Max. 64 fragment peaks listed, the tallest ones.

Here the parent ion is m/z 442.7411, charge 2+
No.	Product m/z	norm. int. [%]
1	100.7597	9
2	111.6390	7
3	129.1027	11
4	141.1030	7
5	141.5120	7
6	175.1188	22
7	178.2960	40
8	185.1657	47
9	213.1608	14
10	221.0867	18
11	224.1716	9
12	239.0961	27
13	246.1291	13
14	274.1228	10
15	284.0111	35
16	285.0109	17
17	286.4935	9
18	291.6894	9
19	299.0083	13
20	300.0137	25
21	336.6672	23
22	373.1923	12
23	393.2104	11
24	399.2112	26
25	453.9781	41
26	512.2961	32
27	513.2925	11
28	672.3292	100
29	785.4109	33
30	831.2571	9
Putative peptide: VLC(+57.02)LHSR
Assignment confidence: 98%
Runners-up: -
Modifications: carbamidomethylation on C3
Formula: C37H65N13O10S
Calculated mass: 883.4698 Da
Error: -2.4 ppm
Bond coverage: 5 of 6
Species: Homo sapiens
Order not shown by the fragments: H5-S6
Interpreted peaks:
- 175.12: y1
- 399.21: y3
- 512.30: y4
- 672.33: y5
- 336.67: y5 2+
- 785.41: y6
- 393.21: y6 2+
- 213.16: b2
- 373.19: b3
- 185.17: a2
- 246.13: internal LC(+57.02)-CO
- 274.12: internal LC(+57.02)

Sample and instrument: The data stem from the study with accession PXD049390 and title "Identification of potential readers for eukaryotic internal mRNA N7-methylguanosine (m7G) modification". The sample was prepared from Homo sapiens. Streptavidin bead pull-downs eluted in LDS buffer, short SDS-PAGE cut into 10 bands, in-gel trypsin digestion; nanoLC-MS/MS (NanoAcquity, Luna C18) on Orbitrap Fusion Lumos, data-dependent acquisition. Recorded for this sample: strain: HepG2; material: cell lysate; extract: biotinylated RNA probe streptavidin pull-down; fraction: gel band 02. Proteolysis was carried out with trypsin. Tandem mass spectra were obtained on Orbitrap Fusion Lumos.